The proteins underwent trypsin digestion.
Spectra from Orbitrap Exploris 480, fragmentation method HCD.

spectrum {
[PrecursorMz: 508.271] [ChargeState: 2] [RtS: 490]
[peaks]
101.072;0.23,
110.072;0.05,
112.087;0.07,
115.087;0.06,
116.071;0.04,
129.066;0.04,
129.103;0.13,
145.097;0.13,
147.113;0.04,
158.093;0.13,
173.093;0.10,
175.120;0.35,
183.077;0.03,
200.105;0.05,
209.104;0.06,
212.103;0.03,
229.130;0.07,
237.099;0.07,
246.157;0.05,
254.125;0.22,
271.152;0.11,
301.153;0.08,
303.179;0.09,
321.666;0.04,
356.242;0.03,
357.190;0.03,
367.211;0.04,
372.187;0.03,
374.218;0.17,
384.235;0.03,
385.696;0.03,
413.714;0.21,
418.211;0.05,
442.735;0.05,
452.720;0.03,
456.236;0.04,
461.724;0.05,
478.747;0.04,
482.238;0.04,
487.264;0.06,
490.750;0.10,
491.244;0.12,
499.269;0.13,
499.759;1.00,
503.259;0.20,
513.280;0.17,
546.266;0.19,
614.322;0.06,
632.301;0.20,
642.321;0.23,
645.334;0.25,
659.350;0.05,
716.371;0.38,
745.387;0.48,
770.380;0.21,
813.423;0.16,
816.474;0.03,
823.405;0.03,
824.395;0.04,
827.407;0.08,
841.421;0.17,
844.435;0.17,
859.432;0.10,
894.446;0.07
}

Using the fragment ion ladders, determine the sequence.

The precursor m/z of 508.271 at charge 2+ translates to a neutral mass of 1014.527 Da.

The y-ion series, read from the C-terminus, with a start of 19.018 (water plus a proton):
y1 175.120: +156.102 = R
y2 246.157: +71.037 = A
y3 374.218: +128.061 = Q
y4 503.259: +129.041 = E
y5 632.301: +129.042 = E
y6 745.387: +113.086 = L/I
Last y ion to MH+: 270.15 = a gap (could be N + R, in either order)

The b ions, taken from the N-terminus, build up from a proton (1.007):
b2 271.152: +270.145 = a gap (could be N + R, in either order)
b3 384.235: +113.083 = L/I
b4 513.280: +129.045 = E
b5 642.321: +129.041 = E
b6 770.380: +128.059 = Q
b7 841.421: +71.041 = A
Delta mass, final b ion to full peptide (MH+ minus water): 156.10 = R

From these steps alone: [gap 270.145]LEEQAR. Leu and Ile weigh the same, so both are written L.

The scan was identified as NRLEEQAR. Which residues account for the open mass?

270.145: NR, 270.144 by calculation
Calculated mass 1014.521 Da; observed 1014.527 Da.

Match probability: 0.99
Peak labels: 499.759 p-NH3^2+ | 745.387 y(6) | 175.120 y(1) | 101.072 Imm-Q | 642.321 b(5) | 254.125 b(2)-NH3 | 770.380 b(6) | 503.259 y(4) | 632.301 y(5) | 374.218 y(3) | 841.421 b(7) | 513.280 b(4) | 813.423 a(7) | 499.269 p-H2O^2+ | 158.093 y(1)-NH3 | 271.152 b(2) | 112.087 Imm-R-NH3 | 229.130 y(2)-NH3 | 200.105 internal QA | 442.735 y(7)-NH3^2+ | 246.157 y(2) | 321.666 b(5)^2+ | 367.211 b(3)-NH3 | 824.395 b(7)-NH3 | 357.190 y(3)-NH3 | 384.235 b(3) | 823.405 b(7)-H2O | 356.242 a(3) | 385.696 b(6)^2+